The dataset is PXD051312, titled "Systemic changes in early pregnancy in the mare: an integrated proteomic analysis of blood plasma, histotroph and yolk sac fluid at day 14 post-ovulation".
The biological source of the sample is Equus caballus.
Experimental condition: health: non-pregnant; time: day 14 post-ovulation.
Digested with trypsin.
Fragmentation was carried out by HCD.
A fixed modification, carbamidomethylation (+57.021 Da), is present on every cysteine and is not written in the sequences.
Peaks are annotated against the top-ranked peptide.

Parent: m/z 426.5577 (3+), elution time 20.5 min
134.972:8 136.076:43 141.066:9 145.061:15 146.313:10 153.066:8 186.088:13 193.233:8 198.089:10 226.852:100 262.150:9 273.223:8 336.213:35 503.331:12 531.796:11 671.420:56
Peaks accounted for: 262.15 y2 | 503.33 y4 | 671.42 y6 | 336.21 y6++ | 531.80 y9++ | 145.06 b2 | 198.09 b3-H2O | 186.09 int(AN) | 136.08 imm(Y)
Best hit: GSANYNPALKSR
Confidence: 90%
Mods: none | Molecular formula: C54H88N18O18 | Monoisotopic mass: 1276.6524 Da | Matched intensity: 57% | Measured neutral mass: 1276.651 Da | Cleavage: one end was not made by the enzyme | Order taken from the database: G1-S2, N4-N6, P7-A8, L9-K10, S11-R12